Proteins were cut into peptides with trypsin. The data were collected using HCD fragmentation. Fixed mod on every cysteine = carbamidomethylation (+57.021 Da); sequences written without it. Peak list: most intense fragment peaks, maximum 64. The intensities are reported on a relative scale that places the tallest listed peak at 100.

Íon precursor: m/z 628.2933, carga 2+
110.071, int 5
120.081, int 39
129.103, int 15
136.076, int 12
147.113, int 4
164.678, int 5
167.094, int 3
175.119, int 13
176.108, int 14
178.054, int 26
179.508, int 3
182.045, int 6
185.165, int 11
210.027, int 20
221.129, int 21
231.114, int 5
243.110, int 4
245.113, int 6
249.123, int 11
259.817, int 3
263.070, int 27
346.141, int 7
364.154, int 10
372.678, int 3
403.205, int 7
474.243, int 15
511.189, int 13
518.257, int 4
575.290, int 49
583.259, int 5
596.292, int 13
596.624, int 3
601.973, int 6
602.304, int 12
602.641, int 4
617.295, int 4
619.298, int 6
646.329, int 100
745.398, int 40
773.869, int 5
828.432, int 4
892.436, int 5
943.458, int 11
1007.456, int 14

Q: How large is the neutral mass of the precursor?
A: First m/z − 1.00728, then × 2: 1254.572 Da.

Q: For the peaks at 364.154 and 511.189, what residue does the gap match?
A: The separation is 147.035, consistent with methionine (M) with oxidation at residue mass 147.035.

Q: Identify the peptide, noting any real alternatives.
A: FTDM[Oxidation]VATANNR, secure

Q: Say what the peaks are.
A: 120.081: imm(F); 175.119: y1; 221.129: a2; 231.114: b2-H2O; 249.123: b2; 263.070: internal DM[Oxidation]; 346.141: b3-H2O; 364.154: b3; 403.205: y3; 474.243: y4; 511.189: b4; 575.290: y5; 596.292: prec-CH4SO^2; 617.295: b6-CH4SO; 646.329: y6; 745.398: y7; 828.432: y8-CH4SO; 892.436: y8; 943.458: y9-CH4SO; 1007.456: y9

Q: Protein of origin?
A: Chitotriosidase-1 (CHIT1, Q13231), residues 106 to 116.

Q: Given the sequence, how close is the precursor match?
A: The calculated value is m/z 628.2904, and the resulting error is +4.6 ppm.

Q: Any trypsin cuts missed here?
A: Missed cleavages: none.

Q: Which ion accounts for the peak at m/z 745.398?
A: The identity of the m/z 745.398 peak is y7: the last 7 residues (VATANNR), charge 1+.